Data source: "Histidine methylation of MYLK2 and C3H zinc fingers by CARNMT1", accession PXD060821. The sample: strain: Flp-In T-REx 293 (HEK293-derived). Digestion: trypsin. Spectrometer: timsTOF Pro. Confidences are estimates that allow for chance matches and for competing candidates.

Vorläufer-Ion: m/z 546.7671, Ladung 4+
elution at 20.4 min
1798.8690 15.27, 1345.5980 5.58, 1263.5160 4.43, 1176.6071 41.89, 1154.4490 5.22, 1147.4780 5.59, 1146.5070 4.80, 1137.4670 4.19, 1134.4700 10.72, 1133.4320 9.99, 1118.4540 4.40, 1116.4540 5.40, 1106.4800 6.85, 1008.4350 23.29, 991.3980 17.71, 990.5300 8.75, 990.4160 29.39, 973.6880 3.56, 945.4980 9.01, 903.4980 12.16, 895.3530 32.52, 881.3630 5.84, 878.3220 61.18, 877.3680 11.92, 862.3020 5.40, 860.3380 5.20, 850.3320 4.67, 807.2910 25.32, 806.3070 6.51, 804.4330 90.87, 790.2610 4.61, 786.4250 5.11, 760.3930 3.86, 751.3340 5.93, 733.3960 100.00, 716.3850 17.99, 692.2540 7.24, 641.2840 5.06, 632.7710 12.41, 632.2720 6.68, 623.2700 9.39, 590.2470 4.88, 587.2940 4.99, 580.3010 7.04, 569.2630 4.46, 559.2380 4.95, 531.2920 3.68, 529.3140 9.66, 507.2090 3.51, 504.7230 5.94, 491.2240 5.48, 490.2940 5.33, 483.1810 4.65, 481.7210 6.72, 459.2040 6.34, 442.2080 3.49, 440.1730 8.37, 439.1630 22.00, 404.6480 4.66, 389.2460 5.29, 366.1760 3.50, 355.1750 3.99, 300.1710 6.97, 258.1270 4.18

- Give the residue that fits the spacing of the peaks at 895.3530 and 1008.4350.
  Measured gap 113.0820 versus residue mass 113.0841: a match to leucine or isoleucine (L/I).

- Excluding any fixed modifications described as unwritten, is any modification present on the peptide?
  Nope.

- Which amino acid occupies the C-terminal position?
  K, that is, lysine.

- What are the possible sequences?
  QEQAHDDAIWSVAWGTNKK (very strong)

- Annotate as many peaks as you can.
  int. IW 300.1710, y3 389.2460, b4-NH3 440.1730, y4 490.2940, b9 2+ 504.7230, y5-H2O 529.3140, y10-NH3 2+ 580.3010, b11-H2O 2+ 632.2720, b11-NH3 2+ 632.7710, b11 2+ 641.2840, b6-NH3 692.2540, y6 733.3960, y7-H2O 786.4250, y7 804.4330, b7-H2O 806.3070, b7-NH3 807.2910, b8-NH3 878.3220, b8 895.3530, y8 903.4980, b9-H2O 990.4160, y9 990.5300, b9-NH3 991.3980, b9 1008.4350, y10 1176.6071, b11-H2O 1263.5160, y16 1798.8690

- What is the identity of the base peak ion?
  m/z: 733.3960 | Ion: y6 | Description: the last 6 residues (WGTNKK), charge 1+

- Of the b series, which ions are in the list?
  b8, b9 and b11.

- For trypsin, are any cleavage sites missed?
  1, on the C-terminal side of K18.

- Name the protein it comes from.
  Superkiller complex protein 8 (SKIC8, Q9GZS3, Homo sapiens), residues 11 to 29.